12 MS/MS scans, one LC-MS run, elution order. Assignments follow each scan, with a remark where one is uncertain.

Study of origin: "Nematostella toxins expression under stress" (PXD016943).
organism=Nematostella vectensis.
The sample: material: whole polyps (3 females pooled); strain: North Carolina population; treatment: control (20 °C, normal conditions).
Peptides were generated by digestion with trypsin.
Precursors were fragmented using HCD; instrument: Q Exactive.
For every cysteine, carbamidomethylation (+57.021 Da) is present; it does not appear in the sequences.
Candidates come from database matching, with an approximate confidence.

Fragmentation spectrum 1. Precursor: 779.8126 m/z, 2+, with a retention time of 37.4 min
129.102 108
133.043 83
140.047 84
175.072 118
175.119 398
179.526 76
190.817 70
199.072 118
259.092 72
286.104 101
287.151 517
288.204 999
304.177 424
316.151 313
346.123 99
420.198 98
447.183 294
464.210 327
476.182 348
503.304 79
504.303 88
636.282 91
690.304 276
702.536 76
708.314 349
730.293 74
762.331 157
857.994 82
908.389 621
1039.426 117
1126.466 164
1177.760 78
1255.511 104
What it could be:
* SSEESMQGSSENMR - 0.99
Mods: none
Interpreted peaks:
129.102 108 ?
133.043 83 ?
140.047 84 ?
175.072 118 b2
175.119 398 y1
179.526 76 ?
190.817 70 ?
199.072 118 ?
259.092 72 ?
286.104 101 b3-H2O
287.151 517 ?
288.204 999 ?
304.177 424 ?
316.151 313 ?
346.123 99 internal SEE
420.198 98 y3
447.183 294 ?
464.210 327 ?
476.182 348 internal ESMQ
503.304 79 ?
504.303 88 ?
636.282 91 y5
690.304 276 ?
702.536 76 ?
708.314 349 ?
730.293 74 ?
762.331 157 y7-H2O
857.994 82 ?
908.389 621 y8
1039.426 117 y9
1126.466 164 y10
1177.760 78 ?
1255.511 104 y11

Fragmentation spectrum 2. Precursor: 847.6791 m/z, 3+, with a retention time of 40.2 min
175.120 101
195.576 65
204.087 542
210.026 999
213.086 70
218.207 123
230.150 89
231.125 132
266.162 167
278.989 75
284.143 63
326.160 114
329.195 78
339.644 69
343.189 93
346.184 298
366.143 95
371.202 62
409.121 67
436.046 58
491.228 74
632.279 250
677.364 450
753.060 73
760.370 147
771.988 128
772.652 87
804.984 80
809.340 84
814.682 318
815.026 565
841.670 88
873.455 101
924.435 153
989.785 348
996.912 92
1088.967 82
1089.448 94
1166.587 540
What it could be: no reliable match

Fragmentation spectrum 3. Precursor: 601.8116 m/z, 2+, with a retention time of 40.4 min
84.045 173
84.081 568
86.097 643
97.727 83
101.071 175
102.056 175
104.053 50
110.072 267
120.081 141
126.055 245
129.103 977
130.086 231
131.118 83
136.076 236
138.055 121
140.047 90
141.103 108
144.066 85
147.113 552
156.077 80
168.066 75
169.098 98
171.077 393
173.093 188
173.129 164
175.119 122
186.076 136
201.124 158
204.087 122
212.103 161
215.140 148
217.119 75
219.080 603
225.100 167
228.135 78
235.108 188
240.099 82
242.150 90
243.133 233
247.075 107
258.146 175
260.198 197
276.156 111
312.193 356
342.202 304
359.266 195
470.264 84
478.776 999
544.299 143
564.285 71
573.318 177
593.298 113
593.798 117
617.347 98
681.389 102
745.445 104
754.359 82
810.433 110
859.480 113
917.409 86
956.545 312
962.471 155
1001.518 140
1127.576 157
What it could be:
* DMPNKEVIEK - 0.98
Mods: none
Interpreted peaks:
84.045 173 immonium E-H2O
84.081 568 immonium K-NH3
86.097 643 immonium L/I
97.727 83 ?
101.071 175 ?
102.056 175 immonium E
104.053 50 immonium M
110.072 267 ?
120.081 141 ?
126.055 245 ?
129.103 977 y1-H2O
130.086 231 y1-NH3
131.118 83 ?
136.076 236 ?
138.055 121 ?
140.047 90 ?
141.103 108 ?
144.066 85 ?
147.113 552 y1
156.077 80 ?
168.066 75 ?
169.098 98 ?
171.077 393 ?
173.093 188 ?
173.129 164 ?
175.119 122 ?
186.076 136 ?
201.124 158 ?
204.087 122 ?
212.103 161 ?
215.140 148 ?
217.119 75 ?
219.080 603 a2
225.100 167 ?
228.135 78 ?
235.108 188 ?
240.099 82 ?
242.150 90 ?
243.133 233 ?
247.075 107 b2
258.146 175 y2-H2O
260.198 197 ?
276.156 111 y2
312.193 356 ?
342.202 304 internal EVI
359.266 195 ?
470.264 84 y8-NH3^2
478.776 999 y8^2
544.299 143 y9^2
564.285 71 ?
573.318 177 ?
593.298 113 precursor-NH3^2
593.798 117 precursor-NH3^2 13C
617.347 98 y5
681.389 102 ?
745.445 104 y6
754.359 82 ?
810.433 110 ?
859.480 113 ?
917.409 86 ?
956.545 312 y8
962.471 155 ?
1001.518 140 ?
1127.576 157 ?

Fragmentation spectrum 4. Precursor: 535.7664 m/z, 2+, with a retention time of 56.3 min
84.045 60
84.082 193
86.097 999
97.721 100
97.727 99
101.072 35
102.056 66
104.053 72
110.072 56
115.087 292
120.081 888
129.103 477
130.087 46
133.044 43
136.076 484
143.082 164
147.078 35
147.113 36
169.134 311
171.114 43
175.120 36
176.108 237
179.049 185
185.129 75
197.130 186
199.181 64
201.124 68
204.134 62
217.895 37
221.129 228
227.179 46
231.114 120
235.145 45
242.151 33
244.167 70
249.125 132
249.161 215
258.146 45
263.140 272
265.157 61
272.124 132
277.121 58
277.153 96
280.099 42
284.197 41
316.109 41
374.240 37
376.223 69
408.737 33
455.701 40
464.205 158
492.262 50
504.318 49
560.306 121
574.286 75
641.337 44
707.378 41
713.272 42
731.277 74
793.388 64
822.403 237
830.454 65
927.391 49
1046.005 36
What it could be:
* FTDFGEVQK - 0.90
Mods: none
Interpreted peaks:
84.045 60 immonium E-H2O
84.082 193 immonium K-NH3
86.097 999 ?
97.721 100 ?
97.727 99 ?
101.072 35 immonium Q
102.056 66 immonium E
104.053 72 ?
110.072 56 ?
115.087 292 ?
120.081 888 immonium F
129.103 477 y1-H2O
130.087 46 y1-NH3
133.044 43 ?
136.076 484 ?
143.082 164 ?
147.078 35 ?
147.113 36 y1
169.134 311 ?
171.114 43 ?
175.120 36 ?
176.108 237 ?
179.049 185 ?
185.129 75 ?
197.130 186 ?
199.181 64 ?
201.124 68 ?
204.134 62 ?
217.895 37 ?
221.129 228 a2
227.179 46 ?
231.114 120 b2-H2O
235.145 45 ?
242.151 33 ?
244.167 70 ?
249.125 132 b2
249.161 215 ?
258.146 45 y2-NH3
263.140 272 ?
265.157 61 ?
272.124 132 ?
277.121 58 ?
277.153 96 ?
280.099 42 ?
284.197 41 ?
316.109 41 ?
374.240 37 y3
376.223 69 ?
408.737 33 ?
455.701 40 ?
464.205 158 ?
492.262 50 ?
504.318 49 ?
560.306 121 y5
574.286 75 ?
641.337 44 ?
707.378 41 y6
713.272 42 ?
731.277 74 ?
793.388 64 ?
822.403 237 y7
830.454 65 ?
927.391 49 ?
1046.005 36 ?

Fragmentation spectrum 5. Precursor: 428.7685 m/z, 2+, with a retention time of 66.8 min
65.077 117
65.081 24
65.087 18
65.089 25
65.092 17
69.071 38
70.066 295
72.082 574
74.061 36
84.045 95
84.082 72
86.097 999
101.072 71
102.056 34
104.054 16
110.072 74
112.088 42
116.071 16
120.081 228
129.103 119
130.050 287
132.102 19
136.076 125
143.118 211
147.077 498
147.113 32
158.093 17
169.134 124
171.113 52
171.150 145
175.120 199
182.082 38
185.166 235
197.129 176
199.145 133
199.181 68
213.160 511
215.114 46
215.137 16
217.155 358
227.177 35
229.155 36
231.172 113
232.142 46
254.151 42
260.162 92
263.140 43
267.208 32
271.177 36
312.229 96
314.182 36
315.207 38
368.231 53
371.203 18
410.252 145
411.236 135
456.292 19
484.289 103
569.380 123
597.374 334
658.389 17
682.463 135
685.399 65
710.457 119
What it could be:
* VVLELAGR - 0.25
Interpreted peaks:
65.077 117 ?
65.081 24 ?
65.087 18 ?
65.089 25 ?
65.092 17 ?
69.071 38 ?
70.066 295 ?
72.082 574 immonium V
74.061 36 ?
84.045 95 immonium E-H2O
84.082 72 ?
86.097 999 immonium L/I
101.072 71 ?
102.056 34 immonium E
104.054 16 ?
110.072 74 ?
112.088 42 immonium R-NH3
116.071 16 ?
120.081 228 ?
129.103 119 ?
130.050 287 ?
132.102 19 ?
136.076 125 ?
143.118 211 ?
147.077 498 ?
147.113 32 ?
158.093 17 y1-NH3
169.134 124 ?
171.113 52 ?
171.150 145 a2
175.120 199 y1
182.082 38 ?
185.166 235 ?
197.129 176 ?
199.145 133 b2
199.181 68 ?
213.160 511 ?
215.114 46 y2-NH3
215.137 16 ?
217.155 358 ?
227.177 35 ?
229.155 36 ?
231.172 113 ?
232.142 46 y2
254.151 42 ?
260.162 92 ?
263.140 43 ?
267.208 32 ?
271.177 36 ?
312.229 96 b3
314.182 36 ?
315.207 38 ?
368.231 53 ?
371.203 18 ?
410.252 145 ?
411.236 135 ?
456.292 19 ?
484.289 103 ?
569.380 123 ?
597.374 334 ?
658.389 17 y6
682.463 135 ?
685.399 65 ?
710.457 119 ?

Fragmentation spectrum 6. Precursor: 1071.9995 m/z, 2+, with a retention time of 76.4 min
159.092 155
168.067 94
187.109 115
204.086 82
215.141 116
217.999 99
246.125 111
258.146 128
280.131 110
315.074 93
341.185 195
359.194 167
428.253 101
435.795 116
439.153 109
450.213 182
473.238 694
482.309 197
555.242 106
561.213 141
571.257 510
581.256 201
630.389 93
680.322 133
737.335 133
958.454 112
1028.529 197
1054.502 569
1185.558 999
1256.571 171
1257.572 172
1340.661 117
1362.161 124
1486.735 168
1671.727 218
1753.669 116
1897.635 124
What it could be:
* SVATLGDDQAPSEDLGNPNDK - 0.90
Mods: none
Interpreted peaks:
159.092 155 ?
168.067 94 ?
187.109 115 b2
204.086 82 ?
215.141 116 ?
217.999 99 ?
246.125 111 ?
258.146 128 b3
280.131 110 ?
315.074 93 ?
341.185 195 b4-H2O
359.194 167 b4
428.253 101 ?
435.795 116 ?
439.153 109 ?
450.213 182 ?
473.238 694 y4
482.309 197 ?
555.242 106 ?
561.213 141 ?
571.257 510 ?
581.256 201 ?
630.389 93 ?
680.322 133 ?
737.335 133 ?
958.454 112 b10
1028.529 197 ?
1054.502 569 ?
1185.558 999 ?
1256.571 171 y12
1257.572 172 y12 13C
1340.661 117 ?
1362.161 124 ?
1486.735 168 ?
1671.727 218 y16
1753.669 116 ?
1897.635 124 ?

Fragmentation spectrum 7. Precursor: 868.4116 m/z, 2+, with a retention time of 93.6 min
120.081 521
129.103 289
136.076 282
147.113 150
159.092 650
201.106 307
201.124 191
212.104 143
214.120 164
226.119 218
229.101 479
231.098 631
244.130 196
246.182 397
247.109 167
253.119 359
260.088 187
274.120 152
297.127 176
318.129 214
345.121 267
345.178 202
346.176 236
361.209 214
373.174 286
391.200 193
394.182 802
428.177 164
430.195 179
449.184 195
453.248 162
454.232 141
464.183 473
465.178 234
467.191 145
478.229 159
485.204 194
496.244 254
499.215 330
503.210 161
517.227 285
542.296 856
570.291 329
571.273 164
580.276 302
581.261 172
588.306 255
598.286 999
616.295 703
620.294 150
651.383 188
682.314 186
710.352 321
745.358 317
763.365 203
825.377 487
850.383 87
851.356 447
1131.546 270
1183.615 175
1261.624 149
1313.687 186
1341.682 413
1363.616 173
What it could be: unknown

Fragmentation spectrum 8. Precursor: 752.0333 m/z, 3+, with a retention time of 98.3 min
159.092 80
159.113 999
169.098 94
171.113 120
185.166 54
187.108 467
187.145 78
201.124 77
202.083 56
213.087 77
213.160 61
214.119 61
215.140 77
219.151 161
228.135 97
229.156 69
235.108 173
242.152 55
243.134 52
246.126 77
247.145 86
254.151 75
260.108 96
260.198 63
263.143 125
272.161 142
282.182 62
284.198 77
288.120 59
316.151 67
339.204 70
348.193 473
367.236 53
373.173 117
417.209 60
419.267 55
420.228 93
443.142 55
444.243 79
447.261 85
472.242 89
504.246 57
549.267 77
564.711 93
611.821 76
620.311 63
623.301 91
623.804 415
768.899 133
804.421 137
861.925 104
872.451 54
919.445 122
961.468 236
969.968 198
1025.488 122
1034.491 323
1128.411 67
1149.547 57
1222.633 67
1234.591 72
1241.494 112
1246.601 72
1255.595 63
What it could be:
* SVETDDAGSLRGEQFLECLK - 0.90
Mods: only the fixed ones
Interpreted peaks:
159.092 80 ?
159.113 999 a2
169.098 94 b2-H2O
171.113 120 ?
185.166 54 ?
187.108 467 b2
187.145 78 ?
201.124 77 internal SL
202.083 56 ?
213.087 77 ?
213.160 61 ?
214.119 61 ?
215.140 77 internal LE-CO
219.151 161 ?
228.135 97 ?
229.156 69 ?
235.108 173 ?
242.152 55 ?
243.134 52 internal LE
246.126 77 ?
247.145 86 ?
254.151 75 ?
260.108 96 ?
260.198 63 y2
263.143 125 ?
272.161 142 ?
282.182 62 ?
284.198 77 ?
288.120 59 ?
316.151 67 b3
339.204 70 ?
348.193 473 ?
367.236 53 ?
373.173 117 ?
417.209 60 ?
419.267 55 ?
420.228 93 y3
443.142 55 ?
444.243 79 ?
447.261 85 ?
472.242 89 ?
504.246 57 ?
549.267 77 y4
564.711 93 ?
611.821 76 ?
620.311 63 ?
623.301 91 ?
623.804 415 ?
768.899 133 y13^2
804.421 137 y14^2
861.925 104 y15^2
872.451 54 ?
919.445 122 y16^2
961.468 236 ?
969.968 198 y17^2
1025.488 122 y18-H2O^2
1034.491 323 y18^2
1128.411 67 ?
1149.547 57 ?
1222.633 67 ?
1234.591 72 ?
1241.494 112 ?
1246.601 72 ?
1255.595 63 ?

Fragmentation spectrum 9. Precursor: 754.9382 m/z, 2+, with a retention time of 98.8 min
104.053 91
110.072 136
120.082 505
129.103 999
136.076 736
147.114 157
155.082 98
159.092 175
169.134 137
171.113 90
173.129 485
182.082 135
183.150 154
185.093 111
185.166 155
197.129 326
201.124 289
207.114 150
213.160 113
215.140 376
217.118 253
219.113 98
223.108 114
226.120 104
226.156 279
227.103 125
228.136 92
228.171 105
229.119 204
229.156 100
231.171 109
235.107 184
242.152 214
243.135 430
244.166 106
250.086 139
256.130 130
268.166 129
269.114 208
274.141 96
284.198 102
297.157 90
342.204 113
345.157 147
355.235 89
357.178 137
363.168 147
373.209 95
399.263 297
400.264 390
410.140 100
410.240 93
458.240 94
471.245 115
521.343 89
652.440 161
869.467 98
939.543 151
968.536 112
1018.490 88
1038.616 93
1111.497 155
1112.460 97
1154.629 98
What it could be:
* GALLSVVGEQPTLPK - 0.45
Interpreted peaks:
104.053 91 ?
110.072 136 ?
120.082 505 ?
129.103 999 y1-H2O
136.076 736 ?
147.114 157 y1
155.082 98 ?
159.092 175 ?
169.134 137 ?
171.113 90 ?
173.129 485 ?
182.082 135 ?
183.150 154 ?
185.093 111 ?
185.166 155 ?
197.129 326 ?
201.124 289 ?
207.114 150 ?
213.160 113 ?
215.140 376 ?
217.118 253 ?
219.113 98 ?
223.108 114 ?
226.120 104 ?
226.156 279 y2-H2O
227.103 125 ?
228.136 92 ?
228.171 105 ?
229.119 204 ?
229.156 100 ?
231.171 109 ?
235.107 184 ?
242.152 214 b3
243.135 430 ?
244.166 106 y2
250.086 139 ?
256.130 130 ?
268.166 129 ?
269.114 208 ?
274.141 96 ?
284.198 102 ?
297.157 90 ?
342.204 113 ?
345.157 147 ?
355.235 89 b4
357.178 137 ?
363.168 147 ?
373.209 95 ?
399.263 297 ?
400.264 390 ?
410.140 100 ?
410.240 93 ?
458.240 94 ?
471.245 115 ?
521.343 89 ?
652.440 161 ?
869.467 98 y8
939.543 151 ?
968.536 112 y9
1018.490 88 ?
1038.616 93 ?
1111.497 155 ?
1112.460 97 ?
1154.629 98 y11

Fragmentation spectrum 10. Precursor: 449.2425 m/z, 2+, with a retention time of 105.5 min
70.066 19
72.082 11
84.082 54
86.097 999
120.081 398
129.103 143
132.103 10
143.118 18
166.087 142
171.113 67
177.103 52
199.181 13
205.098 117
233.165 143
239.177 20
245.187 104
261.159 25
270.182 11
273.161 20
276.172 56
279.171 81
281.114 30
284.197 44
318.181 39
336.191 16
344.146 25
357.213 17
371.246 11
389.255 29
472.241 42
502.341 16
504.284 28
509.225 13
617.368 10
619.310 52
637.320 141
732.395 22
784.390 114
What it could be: unassigned

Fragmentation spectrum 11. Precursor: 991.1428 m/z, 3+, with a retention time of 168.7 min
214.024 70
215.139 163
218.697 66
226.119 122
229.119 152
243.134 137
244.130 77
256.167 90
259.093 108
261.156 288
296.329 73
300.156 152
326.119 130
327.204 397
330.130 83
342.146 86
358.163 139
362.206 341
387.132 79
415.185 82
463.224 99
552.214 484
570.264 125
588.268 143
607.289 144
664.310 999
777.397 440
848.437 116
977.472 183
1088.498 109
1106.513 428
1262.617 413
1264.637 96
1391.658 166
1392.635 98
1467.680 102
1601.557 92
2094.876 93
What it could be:
* EVEFTFGEGTEAGLLEGVEEAIGNMTNK - 0.90
Mods: none
Interpreted peaks:
214.024 70 ?
215.139 163 internal LE-CO
218.697 66 ?
226.119 122 ?
229.119 152 b2
243.134 137 internal LE
244.130 77 y2-NH3
256.167 90 ?
259.093 108 internal EE
261.156 288 y2
296.329 73 ?
300.156 152 internal LEG
326.119 130 ?
327.204 397 ?
330.130 83 internal EEA
342.146 86 ?
358.163 139 b3
362.206 341 y3
387.132 79 ?
415.185 82 internal EGVE
463.224 99 ?
552.214 484 ?
570.264 125 ?
588.268 143 b5-H2O
607.289 144 y5
664.310 999 y6
777.397 440 y7
848.437 116 y8
977.472 183 y9
1088.498 109 y10-H2O
1106.513 428 y10
1262.617 413 y12
1264.637 96 ?
1391.658 166 y13
1392.635 98 ?
1467.680 102 b14
1601.557 92 ?
2094.876 93 ?

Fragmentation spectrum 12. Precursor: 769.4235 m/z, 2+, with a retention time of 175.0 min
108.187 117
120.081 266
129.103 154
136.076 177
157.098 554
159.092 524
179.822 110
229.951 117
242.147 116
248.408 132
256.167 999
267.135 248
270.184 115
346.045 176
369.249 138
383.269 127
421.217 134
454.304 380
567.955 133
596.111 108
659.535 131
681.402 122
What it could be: unidentified